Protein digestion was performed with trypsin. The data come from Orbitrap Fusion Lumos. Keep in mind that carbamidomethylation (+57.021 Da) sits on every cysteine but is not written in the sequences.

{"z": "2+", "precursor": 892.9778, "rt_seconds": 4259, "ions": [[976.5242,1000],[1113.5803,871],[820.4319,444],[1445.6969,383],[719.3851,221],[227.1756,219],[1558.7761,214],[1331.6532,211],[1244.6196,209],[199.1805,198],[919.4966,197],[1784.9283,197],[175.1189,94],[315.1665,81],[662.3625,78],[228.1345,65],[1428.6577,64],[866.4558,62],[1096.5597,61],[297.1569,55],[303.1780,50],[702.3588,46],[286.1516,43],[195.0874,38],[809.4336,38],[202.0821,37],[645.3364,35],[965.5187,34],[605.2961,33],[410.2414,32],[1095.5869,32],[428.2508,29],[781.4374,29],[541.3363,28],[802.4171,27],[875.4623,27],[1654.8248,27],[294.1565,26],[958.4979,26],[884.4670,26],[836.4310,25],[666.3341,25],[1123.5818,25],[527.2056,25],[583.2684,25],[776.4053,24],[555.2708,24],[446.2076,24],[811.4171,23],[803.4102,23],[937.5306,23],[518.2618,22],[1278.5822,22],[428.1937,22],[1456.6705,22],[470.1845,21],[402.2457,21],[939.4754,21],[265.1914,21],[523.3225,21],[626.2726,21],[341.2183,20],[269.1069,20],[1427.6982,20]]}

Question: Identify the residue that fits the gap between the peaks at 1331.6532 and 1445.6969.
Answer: For a gap of 114.0437, the match is asparagine (N), with residue mass 114.0429.

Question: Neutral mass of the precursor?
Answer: Mass (neutral) 1783.941 Da, computed as (m/z − 1.00728) × 2.

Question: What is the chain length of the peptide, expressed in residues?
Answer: Its length is 16 residues.

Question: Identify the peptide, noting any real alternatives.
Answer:
#1 LLINSMHGVTGPYVQR (almost certain)

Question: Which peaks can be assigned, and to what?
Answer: y(1) (175.1189), int HG (195.0874), a(2) (199.1805), int NS (202.0821), b(2) (227.1756), int IN (228.1345), int MH (269.1069), y(2)-NH3 (286.1516), int HGV (294.1565), int INS-H2O (297.1569), y(2) (303.1780), int INS (315.1665), int LIN (341.2183), y(3) (402.2457), int LINS (428.2508), int INSM (446.2076), int NSMH (470.1845), b(5)-H2O (523.3225), b(5) (541.3363), y(5)-NH3 (645.3364), y(5) (662.3625), y(12)++ (666.3341), y(6)-NH3 (702.3588), y(6) (719.3851), a(7) (781.4374), y(7)-H2O (802.4171), y(7)-NH3 (803.4102), b(7) (809.4336), y(7) (820.4319), y(15)++ (836.4310), b(8) (866.4558), parent-NH3++ (884.4670), y(8) (919.4966), a(9) (937.5306), b(9) (965.5187), y(9) (976.5242), y(10)-NH3 (1096.5597), y(10) (1113.5803), y(11) (1244.6196), y(12) (1331.6532), y(13)-H2O (1427.6982), y(13)-NH3 (1428.6577), y(13) (1445.6969), y(14) (1558.7761), y(15)-NH3 (1654.8248)

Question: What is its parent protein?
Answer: phosphoglucomutase (alpha-D-glucose-1,6-bisphosphate-dependent) (g.40276, A0A1B6GLN0, Cuerna arida), residues 220 to 235.

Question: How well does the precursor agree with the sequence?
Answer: That is an error of +0.4 ppm, since the calculated m/z is 892.9774.

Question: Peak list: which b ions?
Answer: b2, b5, b7, b8 and b9.

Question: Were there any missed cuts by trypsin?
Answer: Zero.